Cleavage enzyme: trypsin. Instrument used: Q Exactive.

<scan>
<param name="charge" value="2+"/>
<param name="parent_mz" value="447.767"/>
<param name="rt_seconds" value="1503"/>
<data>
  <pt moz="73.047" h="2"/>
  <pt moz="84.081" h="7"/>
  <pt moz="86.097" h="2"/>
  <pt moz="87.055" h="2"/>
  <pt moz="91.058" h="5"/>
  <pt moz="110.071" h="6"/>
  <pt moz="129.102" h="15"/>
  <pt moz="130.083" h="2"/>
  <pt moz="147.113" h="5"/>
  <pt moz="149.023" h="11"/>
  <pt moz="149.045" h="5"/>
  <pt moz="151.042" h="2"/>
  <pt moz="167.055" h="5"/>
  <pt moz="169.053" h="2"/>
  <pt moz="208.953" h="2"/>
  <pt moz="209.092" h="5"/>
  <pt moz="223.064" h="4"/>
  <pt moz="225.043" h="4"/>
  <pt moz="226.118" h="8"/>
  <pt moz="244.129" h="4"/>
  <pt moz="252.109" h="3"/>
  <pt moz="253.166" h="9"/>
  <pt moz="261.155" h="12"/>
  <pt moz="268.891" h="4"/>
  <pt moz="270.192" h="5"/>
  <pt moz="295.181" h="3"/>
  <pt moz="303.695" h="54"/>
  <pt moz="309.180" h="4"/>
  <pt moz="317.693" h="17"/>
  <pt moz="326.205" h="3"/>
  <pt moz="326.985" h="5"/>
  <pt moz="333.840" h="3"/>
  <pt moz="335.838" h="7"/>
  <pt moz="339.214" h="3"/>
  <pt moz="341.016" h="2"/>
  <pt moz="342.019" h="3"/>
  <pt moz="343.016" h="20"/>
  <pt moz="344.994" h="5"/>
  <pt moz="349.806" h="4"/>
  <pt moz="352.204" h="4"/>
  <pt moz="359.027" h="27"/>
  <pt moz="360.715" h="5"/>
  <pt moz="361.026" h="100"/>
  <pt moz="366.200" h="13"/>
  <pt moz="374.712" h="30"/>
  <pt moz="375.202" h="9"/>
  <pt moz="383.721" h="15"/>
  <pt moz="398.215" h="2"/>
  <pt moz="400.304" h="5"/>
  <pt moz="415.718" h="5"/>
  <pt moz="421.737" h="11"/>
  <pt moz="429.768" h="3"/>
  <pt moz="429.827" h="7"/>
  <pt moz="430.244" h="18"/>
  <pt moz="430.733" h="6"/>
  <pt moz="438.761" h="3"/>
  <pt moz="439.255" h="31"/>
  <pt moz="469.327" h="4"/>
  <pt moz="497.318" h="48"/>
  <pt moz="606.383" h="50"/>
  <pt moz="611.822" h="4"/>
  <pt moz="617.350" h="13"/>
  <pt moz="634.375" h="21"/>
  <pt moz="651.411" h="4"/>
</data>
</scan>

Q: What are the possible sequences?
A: LRLNHNK
Chance of being right: 85%
Other possibilities: none in contention

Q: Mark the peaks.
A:
606.383 → a5
497.318 → b4
439.255 → p-NH3++
374.712 → b6++
634.375 → b5
317.693 → b5++
129.102 → y1-H2O
617.350 → b5-NH3
366.200 → b6-NH3++
261.155 → y2
253.166 → b2-NH3
84.081 → imm(K-NH3)
110.071 → imm(H)
147.113 → y1
270.192 → b2
244.129 → y2-NH3
309.180 → b5-NH3++
469.327 → a4
438.761 → p-H2O++
86.097 → imm(L/I)
398.215 → y3
87.055 → imm(N)

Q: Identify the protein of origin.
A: Keratocan (Kera, O35367), residues 243 to 249.

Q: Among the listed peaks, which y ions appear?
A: y1, y2 and y3.